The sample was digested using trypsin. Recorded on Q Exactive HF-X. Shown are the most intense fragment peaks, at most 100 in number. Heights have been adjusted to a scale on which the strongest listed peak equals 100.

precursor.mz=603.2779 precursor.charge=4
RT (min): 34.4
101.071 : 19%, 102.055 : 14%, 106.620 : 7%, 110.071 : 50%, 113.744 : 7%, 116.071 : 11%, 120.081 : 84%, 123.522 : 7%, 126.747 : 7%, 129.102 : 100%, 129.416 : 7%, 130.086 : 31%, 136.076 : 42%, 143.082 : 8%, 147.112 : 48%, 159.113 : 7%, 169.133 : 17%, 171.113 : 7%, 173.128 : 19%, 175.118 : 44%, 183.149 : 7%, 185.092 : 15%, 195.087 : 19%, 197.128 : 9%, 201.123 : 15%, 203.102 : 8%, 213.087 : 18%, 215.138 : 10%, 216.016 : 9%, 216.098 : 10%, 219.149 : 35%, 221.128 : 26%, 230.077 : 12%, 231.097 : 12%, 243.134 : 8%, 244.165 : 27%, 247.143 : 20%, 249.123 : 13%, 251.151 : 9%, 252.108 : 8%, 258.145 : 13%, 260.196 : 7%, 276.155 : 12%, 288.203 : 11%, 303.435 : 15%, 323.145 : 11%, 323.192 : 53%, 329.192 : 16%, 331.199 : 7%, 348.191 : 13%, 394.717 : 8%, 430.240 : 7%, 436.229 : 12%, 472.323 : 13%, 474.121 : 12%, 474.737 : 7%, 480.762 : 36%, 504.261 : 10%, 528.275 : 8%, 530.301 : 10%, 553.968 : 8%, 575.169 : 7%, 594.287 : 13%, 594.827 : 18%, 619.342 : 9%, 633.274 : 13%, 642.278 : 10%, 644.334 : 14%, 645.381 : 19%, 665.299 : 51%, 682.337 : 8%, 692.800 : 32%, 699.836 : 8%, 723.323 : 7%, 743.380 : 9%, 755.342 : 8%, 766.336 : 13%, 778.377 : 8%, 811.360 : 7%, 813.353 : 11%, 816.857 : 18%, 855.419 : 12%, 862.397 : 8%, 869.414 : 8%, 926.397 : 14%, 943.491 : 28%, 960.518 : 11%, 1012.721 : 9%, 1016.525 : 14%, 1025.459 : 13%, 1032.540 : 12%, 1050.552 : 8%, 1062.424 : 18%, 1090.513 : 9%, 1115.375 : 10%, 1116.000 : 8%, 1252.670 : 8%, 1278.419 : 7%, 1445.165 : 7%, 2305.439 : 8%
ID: GHGAINDLTFTEEVDM(+15.99)KEMEK (60%) / GHGAINDLTFTEEVDMKEM(+15.99)EK (35%)
Positional isomers that this scan does not fully resolve.
Neutral mass: 2409.082 Da
Assignments, taking the likeliest candidate: Imm-E = 102.055 | Imm-H = 110.071 | Imm-F = 120.081 | y1-H2O = 129.102 | y1-NH3 = 130.086 | y1 = 147.112 | b2 = 195.087 | b3 = 252.108 | y2-H2O = 258.145 | y2 = 276.155 | b4 = 323.145 | b5 = 436.229 | y10-H2O 2+ = 633.274 | y10 2+ = 642.278 | b7 = 665.299 | y11 2+ = 692.800 | y12 2+ = 766.336 | b8 = 778.377 | y6 = 811.360 | y13 2+ = 816.857 | b9-NH3 = 862.397 | y7 = 926.397 | y8 = 1025.459